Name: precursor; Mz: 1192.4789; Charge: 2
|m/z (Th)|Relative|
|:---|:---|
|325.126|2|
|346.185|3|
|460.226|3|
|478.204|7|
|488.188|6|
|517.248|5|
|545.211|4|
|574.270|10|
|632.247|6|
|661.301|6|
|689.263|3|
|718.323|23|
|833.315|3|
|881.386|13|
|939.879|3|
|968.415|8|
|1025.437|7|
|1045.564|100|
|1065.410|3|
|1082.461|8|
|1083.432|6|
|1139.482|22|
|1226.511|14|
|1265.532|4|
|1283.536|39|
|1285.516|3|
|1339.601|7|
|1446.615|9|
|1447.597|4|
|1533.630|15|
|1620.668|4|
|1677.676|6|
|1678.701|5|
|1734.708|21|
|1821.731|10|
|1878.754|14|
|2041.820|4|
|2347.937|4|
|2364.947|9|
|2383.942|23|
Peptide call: GGGGGGYGSGGSSYGSGGGSYGSGGGGGGGR
Reliability: 0.99
Calculated monoisotopic mass: 2382.9446 Da
Explained intensity: 65%
Neutral mass: 2382.943 Da
Assigned peaks:
346.185,y4
460.226,y6
517.248,y7
574.270,y8
661.301,y9
718.323,y10
881.386,y11
968.415,y12
1025.437,y13
1082.461,y14
1139.482,y15
1226.511,y16
1283.536,y17
1533.630,y19
1620.668,y20
1677.676,y21
1734.708,y22
1821.731,y23
1878.754,y24
939.879,y24^2
2041.820,y25
1265.532,y17-H2O
325.126,b6-H2O
488.188,b7-H2O
545.211,b8-H2O
632.247,b9-H2O
689.263,b10-H2O
833.315,b12-H2O
2383.942,parent

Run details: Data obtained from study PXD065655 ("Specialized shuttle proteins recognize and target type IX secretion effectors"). The origin of the sample is Flavobacterium johnsoniae. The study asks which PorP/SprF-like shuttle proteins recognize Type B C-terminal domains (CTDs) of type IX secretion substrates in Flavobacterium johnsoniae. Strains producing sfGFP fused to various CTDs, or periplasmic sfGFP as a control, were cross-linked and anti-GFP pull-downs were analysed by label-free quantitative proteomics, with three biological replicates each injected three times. Conditions of this sample: strain: CJ1827 (streptomycin-resistant derivative of ATCC 17061); material: cell lysate; medium: Casitone Yeast Extract (CYE); extract: anti-GFP co-immunoprecipitation after DSSO cross-linking. Peptides were produced with trypsin as the protease. What were the spectra measured on? Q Exactive Plus. The software merged each recognised isotope cluster into one peak at charge 1.